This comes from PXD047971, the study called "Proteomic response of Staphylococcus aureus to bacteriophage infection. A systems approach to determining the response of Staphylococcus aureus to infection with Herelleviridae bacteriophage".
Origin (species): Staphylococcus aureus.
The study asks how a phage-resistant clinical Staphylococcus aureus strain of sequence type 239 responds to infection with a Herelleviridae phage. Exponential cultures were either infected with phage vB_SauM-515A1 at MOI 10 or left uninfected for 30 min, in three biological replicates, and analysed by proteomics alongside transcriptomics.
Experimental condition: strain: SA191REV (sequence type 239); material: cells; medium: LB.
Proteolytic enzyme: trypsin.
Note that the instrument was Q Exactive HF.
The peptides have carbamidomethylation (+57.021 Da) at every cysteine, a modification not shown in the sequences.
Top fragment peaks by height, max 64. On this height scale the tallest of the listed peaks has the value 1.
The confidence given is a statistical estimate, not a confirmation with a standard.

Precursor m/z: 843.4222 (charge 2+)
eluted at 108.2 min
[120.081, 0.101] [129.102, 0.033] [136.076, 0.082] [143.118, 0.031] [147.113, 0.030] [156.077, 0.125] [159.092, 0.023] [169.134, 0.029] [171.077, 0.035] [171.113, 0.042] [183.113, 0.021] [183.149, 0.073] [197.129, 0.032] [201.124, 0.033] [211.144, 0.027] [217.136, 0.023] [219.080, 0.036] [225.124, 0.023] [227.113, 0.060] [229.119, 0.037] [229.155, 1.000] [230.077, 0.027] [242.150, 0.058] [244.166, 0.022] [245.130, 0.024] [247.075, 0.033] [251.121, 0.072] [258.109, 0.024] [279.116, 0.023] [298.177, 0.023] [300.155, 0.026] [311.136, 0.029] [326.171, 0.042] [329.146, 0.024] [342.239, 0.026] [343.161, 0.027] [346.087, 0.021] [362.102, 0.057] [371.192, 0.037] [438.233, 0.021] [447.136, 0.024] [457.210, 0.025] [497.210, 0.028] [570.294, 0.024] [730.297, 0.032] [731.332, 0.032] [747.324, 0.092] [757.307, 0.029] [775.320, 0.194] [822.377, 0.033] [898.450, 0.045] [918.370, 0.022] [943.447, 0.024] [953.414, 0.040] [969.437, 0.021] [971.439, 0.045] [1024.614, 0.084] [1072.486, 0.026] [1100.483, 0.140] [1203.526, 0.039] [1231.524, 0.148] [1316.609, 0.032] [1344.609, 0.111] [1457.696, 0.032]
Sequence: MFSTGNHPVEMLLPL
Probability correct: 99%
Other contenders: none close
PTMs: none
Elemental formula: C76H120N18O21S2
Matched intensity: 63%
Bonds covered: 7 of 14
From protein: Protein/nucleic acid deglycase HchA (hchA, P64312)
Taxon: Staphylococcus aureus
Precursor neutral mass: 1684.830 Da
Peptide ends: one end was not made by the enzyme
Order not fixed by the main ion series: M1-F2, S3-H7, P8-V9, P14-L15
Assignments:
mz,ion
229.155,y2
775.320,b7
1231.524,b11
1100.483,b10
1344.609,b12
120.081,imm. F
747.324,a7
251.121,a2
971.439,b9
326.171,int. PVE
1203.526,a11
229.119,int. VE
201.124,int. VE-28
1316.609,a12
1457.696,b13
197.129,int. PV
757.307,b7-18
169.134,int. PV-28
211.144,y2-18
1072.486,a10
342.239,y3
457.210,int. PVEM
245.130,int. ML
943.447,a9
570.294,int. PVEML
217.136,int. ML-28
279.116,b2